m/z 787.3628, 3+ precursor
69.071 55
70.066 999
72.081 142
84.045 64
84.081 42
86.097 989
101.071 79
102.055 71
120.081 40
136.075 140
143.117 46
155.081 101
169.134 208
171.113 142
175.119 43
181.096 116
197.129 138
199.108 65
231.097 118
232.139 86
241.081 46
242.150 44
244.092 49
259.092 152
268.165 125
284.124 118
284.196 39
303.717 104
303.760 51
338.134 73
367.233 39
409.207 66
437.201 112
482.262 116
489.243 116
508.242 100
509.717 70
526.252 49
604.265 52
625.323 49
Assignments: 175.119 is y1, 232.139 is y2, 181.096 is y3^2, 489.243 is y4, 604.265 is y5, 509.717 is y9^2, 259.092 is b2, 526.252 is b5, 625.323 is b6, 241.081 is b2-H2O, 338.134 is b3-H2O, 437.201 is b4-H2O, 508.242 is b5-H2O, 102.055 is a1, 231.097 is a2, 143.117 is internal VA-CO, 155.081 is internal PG, 169.134 is internal PV-CO, 171.113 is internal VA, 197.129 is internal PV, 199.108 is internal PT, 242.150 is internal IGA, 244.092 is internal DQ, 268.165 is internal PVA, 284.124 is internal PGE, 367.233 is internal PVAV, 482.262 is internal PVAVD, 70.066 is P immonium, 72.081 is V immonium, 84.045 is E-H2O immonium, 86.097 is L/I immonium, 101.071 is Q immonium, 136.075 is Y immonium
Rank 1: EEPVAVDYPTIGAPGEMDQEGR
Confidence in the match: very likely, 90%
PTMs: none
Chemical formula: C100H154N26O38S
Theoretical neutral mass: 2359.0638 Da
Bond coverage: 9 of 21
Organism: Fructobacillus tropaeoli
Measured neutral mass: 2359.067 Da

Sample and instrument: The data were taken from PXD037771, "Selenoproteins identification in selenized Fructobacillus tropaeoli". The sample under study is from Fructobacillus tropaeoli. The sample: strain: CRL 2034; material: cell-free extract; medium: MRSf; time: 24 h growth; extract: size-exclusion chromatography selenium peak fraction, trypsin digest. For digestion, trypsin was used. Instrument: Q Exactive HF; fragmentation: HCD.